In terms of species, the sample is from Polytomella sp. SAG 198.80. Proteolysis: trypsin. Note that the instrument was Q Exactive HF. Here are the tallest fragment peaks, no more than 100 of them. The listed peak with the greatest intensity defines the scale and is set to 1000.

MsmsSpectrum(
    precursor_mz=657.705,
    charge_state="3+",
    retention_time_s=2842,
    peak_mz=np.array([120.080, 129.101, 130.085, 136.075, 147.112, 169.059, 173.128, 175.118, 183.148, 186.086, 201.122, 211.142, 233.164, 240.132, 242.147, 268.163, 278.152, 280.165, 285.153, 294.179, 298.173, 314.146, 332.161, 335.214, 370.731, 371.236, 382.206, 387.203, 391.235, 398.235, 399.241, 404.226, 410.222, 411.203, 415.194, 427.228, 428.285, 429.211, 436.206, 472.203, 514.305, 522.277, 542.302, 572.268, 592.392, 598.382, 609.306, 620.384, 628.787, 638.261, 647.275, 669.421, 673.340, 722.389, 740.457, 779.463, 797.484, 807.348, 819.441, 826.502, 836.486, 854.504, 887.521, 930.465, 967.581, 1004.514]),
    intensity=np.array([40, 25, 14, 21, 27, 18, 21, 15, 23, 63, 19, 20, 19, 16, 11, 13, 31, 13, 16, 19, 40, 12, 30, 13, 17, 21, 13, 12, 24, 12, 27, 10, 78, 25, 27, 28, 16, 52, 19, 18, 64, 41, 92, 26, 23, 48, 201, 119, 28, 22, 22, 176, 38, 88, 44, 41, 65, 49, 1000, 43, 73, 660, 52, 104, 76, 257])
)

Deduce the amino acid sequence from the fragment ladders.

For the precursor at m/z 657.705 in charge state 3+, the neutral mass is 1970.093 Da.

Here is the y series, read from the C-terminus and starting from water plus a proton (19.018):
y1 147.112: +128.094 = K
y2 278.152: +131.040 = M
y3 391.235: +113.083 = L/I
y4 522.277: +131.042 = M
y5 609.306: +87.029 = S
y6 722.389: +113.083 = L/I
y7 819.441: +97.052 = P
y9 1004.514: +185.073 = maybe A + N, or G + Q; order not shown
From the final y ion to the full peptide (MH+): 966.59 = residues not identified by this step

From a start of one proton (1.007), the b ions read from the N-terminal end:
b? 428.285: +427.278 = residues not identified by this step
b? 598.382: +170.097 = maybe A + V, or G + L/I; order not shown
b? 669.421: +71.039 = A
b? 740.457: +71.036 = A
b? 797.484: +57.027 = G
b? 854.504: +57.020 = G
b? 967.581: +113.077 = L/I

Sequence with mass gaps: [427.278 Da][170.097 Da]AAGGL[185.073 Da]PLSMLMK. Mass does not tell L from I, so L stands for either.

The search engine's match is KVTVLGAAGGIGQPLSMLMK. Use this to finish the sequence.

427.278: KVTV, 427.279 by calculation
170.097: LG, 170.106 by calculation
185.073: GQ, 185.080 by calculation
The whole peptide comes to 1970.106 Da, against 1970.093 measured.

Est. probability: 99%
Ion assignments:
129.101  y1-H2O
130.085  y1-NH3
147.112  y1
173.128  internal VT-CO
186.086  internal GQ
201.122  internal VT
211.142  b2-NH3
242.147  internal LGA
278.152  y2
280.165  internal PLS-H2O
285.153  internal GGIG
298.173  internal PLS
332.161  internal LSM
335.214  b7++
370.731  b8++
391.235  y3
399.241  b9++
410.222  y7++
428.285  b4
429.211  internal PLSM
522.277  y4
598.382  b6
609.306  y5
669.421  b7
673.340  internal PLSMLM
722.389  y6
740.457  b8
779.463  b9-H2O
797.484  b9
819.441  y7
836.486  b10-H2O
854.504  b10
930.465  y8-NH3
967.581  b11
1004.514  y9